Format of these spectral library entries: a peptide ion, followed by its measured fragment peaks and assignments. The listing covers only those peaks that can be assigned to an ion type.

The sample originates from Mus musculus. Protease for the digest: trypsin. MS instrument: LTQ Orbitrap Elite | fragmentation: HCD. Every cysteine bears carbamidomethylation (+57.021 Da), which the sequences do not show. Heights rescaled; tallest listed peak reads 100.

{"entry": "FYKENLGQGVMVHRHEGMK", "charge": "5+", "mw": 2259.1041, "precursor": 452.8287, "MZ": [120.0805, 129.1020, 130.0860, 136.0754, 147.1125, 186.0869, 243.1105, 249.0975, 267.1091, 278.1526, 283.1439, 288.1372, 292.1650, 311.1385, 335.1743, 372.1863, 375.5202, 379.1940, 438.7151, 439.2120, 447.7214, 488.2498, 497.2552, 535.2515, 550.2647, 553.7702, 562.7756, 568.2733, 601.2776, 612.3092, 631.8115, 632.3042, 640.8205, 665.2910, 682.3189, 696.3374, 704.8484, 705.3533, 724.8488, 733.3607, 757.3770, 894.4323, 993.4952], "i": [100, 46, 11, 34, 16, 12, 4, 4, 3, 3, 24, 3, 5, 5, 14, 6, 6, 4, 4, 4, 32, 4, 24, 6, 4, 8, 49, 8, 7, 9, 6, 8, 48, 5, 12, 16, 5, 7, 6, 11, 8, 12, 4], "annotation": ["Imm-F", "y1-H2O", "y1-NH3", "Imm-Y", "y1", "internal GQ", "internal GQG", "internal HE-H2O", "internal HE", "y2", "a2", "internal GVM", "internal YK", "b2", "y3", "internal KEN", "y9^3", "y6^2", "y7-H2O^2", "y7-NH3^2", "y7^2", "y8-H2O^2", "y8^2", "internal YKEN", "b4-H2O", "y9-H2O^2", "y9^2", "b4", "y5", "y10^2", "y11-H2O^2", "y11-NH3^2", "y11^2", "b5-NH3", "b5", "y12-NH3^2", "y12^2", "y12^2 13C", "y13-NH3^2", "y13^2", "y6", "y7", "y8"]}
Estimated confidence: 0.99